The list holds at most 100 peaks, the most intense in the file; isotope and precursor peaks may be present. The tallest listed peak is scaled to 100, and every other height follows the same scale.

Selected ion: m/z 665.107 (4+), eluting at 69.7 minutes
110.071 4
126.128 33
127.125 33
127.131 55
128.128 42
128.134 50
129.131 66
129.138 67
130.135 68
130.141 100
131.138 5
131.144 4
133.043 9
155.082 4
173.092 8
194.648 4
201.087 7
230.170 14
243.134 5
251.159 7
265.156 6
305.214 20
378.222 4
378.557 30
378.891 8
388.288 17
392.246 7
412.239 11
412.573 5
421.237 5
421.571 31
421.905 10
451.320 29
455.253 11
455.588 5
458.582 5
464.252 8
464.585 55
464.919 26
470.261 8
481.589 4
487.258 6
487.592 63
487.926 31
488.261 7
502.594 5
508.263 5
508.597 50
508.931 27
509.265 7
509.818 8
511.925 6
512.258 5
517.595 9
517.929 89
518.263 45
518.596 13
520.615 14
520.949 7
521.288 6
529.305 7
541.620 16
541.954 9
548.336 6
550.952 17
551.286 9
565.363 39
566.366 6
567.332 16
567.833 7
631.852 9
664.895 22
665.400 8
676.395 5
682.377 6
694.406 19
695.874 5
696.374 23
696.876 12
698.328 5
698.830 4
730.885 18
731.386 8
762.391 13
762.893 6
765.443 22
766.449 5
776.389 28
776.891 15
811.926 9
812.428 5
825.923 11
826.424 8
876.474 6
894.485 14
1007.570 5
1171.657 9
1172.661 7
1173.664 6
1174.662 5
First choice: [TMTpro]-SHGK[TMTpro]DEEC[Carbamidomethyl]VLEAENK[TMTpro]
Reliability: 0.99
Could also be: n/a
Modifications: a TMTpro tag on the N-terminus, a TMTpro tag on K4, carbamidomethylation on C8 and a TMTpro tag on K15 | Molecular formula: C94[13C]21H188N24[15N]6O38S | Explained intensity: 70% | Cleavages seen: 13 of 14 | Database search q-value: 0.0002 | Organism: Homo sapiens | Neutral mass: 2656.399 Da | Residues whose order the peaks leave open: G3-K4
Ions assigned:
130.141 reporter ion
517.929 b8 3+
130.135 reporter ion
129.138 reporter ion
129.131 reporter ion
127.131 reporter ion
464.585 b7 3+
128.134 reporter ion
518.263 b8 3+ iso1
128.128 reporter ion
565.363 y2
127.125 reporter ion
126.128 reporter ion
421.571 b6 3+
378.557 b5 3+
451.320 y1
776.389 b8 2+
464.919 b7 3+ iso1
696.374 b7 2+
765.443 y4
305.214 intact tag
694.406 y3
550.952 b9 3+
567.332 b5 2+
776.891 b8 2+ iso1
894.485 y5
518.596 b8 3+ iso2
696.876 b7 2+ iso1
825.923 b9 2+
421.905 b6 3+ iso1
551.286 b9 3+ iso1
133.043 C(cam) immonium
631.852 b6 2+
826.424 b9 2+ iso1
173.092 int EA-CO
378.891 b5 3+ iso1
509.818 b4 2+
392.246 b1
529.305 b2
201.087 int EA
567.833 b5 2+ iso1
548.336 y2-NH3
566.366 y2 iso1
265.156 b2 2+
876.474 y5-H2O
676.395 y3-H2O
243.134 int LE
766.449 y4 iso1
1007.570 y6
131.138 reporter ion
110.071 H immonium
131.144 reporter ion

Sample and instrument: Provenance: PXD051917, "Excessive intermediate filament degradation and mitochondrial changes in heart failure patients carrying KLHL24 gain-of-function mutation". Sample from Homo sapiens. The protease here was trypsin. Fragmentation: HCD; instrument: Orbitrap Exploris 480.